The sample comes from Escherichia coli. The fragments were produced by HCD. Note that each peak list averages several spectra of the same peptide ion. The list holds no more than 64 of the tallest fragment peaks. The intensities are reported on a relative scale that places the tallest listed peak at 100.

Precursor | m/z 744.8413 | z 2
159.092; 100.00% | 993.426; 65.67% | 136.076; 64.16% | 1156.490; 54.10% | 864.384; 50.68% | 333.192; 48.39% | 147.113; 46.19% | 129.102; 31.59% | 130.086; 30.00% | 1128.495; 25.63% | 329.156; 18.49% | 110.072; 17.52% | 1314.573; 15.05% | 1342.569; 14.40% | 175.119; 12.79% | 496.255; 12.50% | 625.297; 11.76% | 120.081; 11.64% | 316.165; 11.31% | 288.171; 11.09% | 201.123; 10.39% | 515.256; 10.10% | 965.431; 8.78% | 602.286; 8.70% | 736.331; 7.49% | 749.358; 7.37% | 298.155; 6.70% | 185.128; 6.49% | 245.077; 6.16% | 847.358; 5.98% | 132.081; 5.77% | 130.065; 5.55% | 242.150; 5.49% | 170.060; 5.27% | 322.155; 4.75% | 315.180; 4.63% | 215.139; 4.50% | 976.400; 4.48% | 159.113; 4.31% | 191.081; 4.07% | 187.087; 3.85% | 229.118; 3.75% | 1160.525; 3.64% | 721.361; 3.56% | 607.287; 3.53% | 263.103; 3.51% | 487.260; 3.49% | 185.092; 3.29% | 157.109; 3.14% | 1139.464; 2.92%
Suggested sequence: RGDSVSFDEYWK
Assignment confidence: 99%
Alternatives: none in contention
Elemental formula: C67H93N17O22 | Theoretical neutral mass: 1487.6681 Da | Protein match: Methionine--tRNA ligase (metG, P00959) | Protein positions: 272-283 | Order taken from the database: R1-D3, S4-V5
Fragment assignments:
120.08 immonium F
129.10 y1-H2O
130.09 y1-NH3
136.08 immonium Y
147.11 y1
159.09 immonium W
245.08 internal DE
263.10 internal FD
315.18 y2-H2O
316.17 y2-NH3
329.16 b3
333.19 y2
487.26 a5
496.26 y3
515.26 b5
602.29 b6
607.29 y4-H2O
625.30 y4
721.36 a7
736.33 precursor-NH3++
749.36 b7
847.36 b8-NH3
864.38 b8
965.43 a9
976.40 b9-NH3
993.43 b9
1128.50 a10
1139.46 b10-NH3
1156.49 b10
1160.53 y9
1314.57 y11-H2O
1342.57 b11